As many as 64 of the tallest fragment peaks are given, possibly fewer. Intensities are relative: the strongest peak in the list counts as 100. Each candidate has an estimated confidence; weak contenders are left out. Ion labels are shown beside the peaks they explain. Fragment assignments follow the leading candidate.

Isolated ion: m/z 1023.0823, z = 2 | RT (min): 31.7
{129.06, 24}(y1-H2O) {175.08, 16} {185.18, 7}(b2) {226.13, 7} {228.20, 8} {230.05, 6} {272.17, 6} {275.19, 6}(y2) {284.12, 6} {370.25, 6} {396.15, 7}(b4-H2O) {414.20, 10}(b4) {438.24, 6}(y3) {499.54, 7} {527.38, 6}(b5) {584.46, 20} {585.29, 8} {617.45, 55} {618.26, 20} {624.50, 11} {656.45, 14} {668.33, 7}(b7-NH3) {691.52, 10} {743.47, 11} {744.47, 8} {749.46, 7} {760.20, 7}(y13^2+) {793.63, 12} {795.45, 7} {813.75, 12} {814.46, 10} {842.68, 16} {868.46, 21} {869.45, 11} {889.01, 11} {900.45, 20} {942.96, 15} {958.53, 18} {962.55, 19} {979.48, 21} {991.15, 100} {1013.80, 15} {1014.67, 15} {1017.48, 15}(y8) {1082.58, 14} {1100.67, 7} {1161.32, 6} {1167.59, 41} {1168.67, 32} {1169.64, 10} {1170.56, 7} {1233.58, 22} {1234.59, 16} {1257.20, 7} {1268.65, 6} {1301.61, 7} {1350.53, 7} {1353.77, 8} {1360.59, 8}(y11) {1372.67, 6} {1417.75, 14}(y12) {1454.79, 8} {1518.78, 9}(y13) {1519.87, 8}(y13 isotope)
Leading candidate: LATQLTGPVM(+15.99)PIRNVYKK (90%)
PTMs: oxidation on M10
Elemental formula: C92H157N25O25S
Calculated mass: 2044.1503 Da
Matched intensity: 15%
Bonds covered: 8 of 17
Protein: Large ribosomal subunit protein eL13 (Rpl13, P47963)
Location: 146-163
Measured neutral mass: 2044.150 Da

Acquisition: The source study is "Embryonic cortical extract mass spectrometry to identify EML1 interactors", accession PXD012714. Sampled organism(s): Mus musculus. Recorded for this sample: strain: Swiss; material: embryonic cerebral cortex lysate; time: embryonic day 13.5; extract: Strep-Tactin pull-down, on-bead tryptic digest. Digestion: trypsin. Fragment spectra were generated by HCD and measured on Orbitrap Fusion. Low-resolution MS/MS; allow 0.5 m/z on fragment masses.